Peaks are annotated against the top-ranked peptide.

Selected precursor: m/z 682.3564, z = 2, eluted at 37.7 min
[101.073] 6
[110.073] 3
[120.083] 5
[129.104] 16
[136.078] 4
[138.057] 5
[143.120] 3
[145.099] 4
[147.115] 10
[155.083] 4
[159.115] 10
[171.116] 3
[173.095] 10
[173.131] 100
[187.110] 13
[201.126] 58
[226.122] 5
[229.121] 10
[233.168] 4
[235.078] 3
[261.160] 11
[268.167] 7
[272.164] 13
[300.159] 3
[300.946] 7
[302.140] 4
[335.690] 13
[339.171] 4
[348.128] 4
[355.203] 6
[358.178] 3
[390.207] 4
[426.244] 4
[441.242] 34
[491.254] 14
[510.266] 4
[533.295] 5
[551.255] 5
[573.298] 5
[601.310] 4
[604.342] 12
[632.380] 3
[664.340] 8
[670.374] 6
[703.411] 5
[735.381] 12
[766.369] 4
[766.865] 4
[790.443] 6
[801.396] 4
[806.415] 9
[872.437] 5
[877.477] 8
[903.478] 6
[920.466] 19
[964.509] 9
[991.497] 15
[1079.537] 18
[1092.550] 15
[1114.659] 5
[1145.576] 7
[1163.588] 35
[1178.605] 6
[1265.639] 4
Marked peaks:
y1 +K: 147.115
y2 +N: 261.160
y3 +E: 390.207
y4 +T: 491.254
y5 +L: 604.342
y6 +M: 735.381
y7 +A: 806.415
y8 +N: 920.466
y9 +A: 991.497
y10 +T: 1092.550
y11 +A: 1163.588
b2 +TV: 201.126
b3 +A: 272.164
y1-18: 129.104
y11-18: 1145.576
y11-18^2: 573.298
b4-18: 355.203
b5-18: 426.244
a2: 173.131
int. VA-28: 143.120
int. AT-28: 145.099
int. AT-18: 155.083
int. VA: 171.116
int. AT: 173.095
int. ATAN: 358.178
Best match: TVATANAMLTENK
Assignment confidence: 99%
Theoretical neutral mass: 1362.6813 Da
Explained intensity: 60%
Residues the ladder does not order: T1-V2

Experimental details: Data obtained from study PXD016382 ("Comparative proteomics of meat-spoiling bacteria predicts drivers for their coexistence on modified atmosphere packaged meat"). Experimental condition: material: bacterial cells; medium: meat simulation medium; time: exponential growth phase. Digested with trypsin. The mass spectrometer used was Q Exactive HF-X, with HCD as the fragmentation method.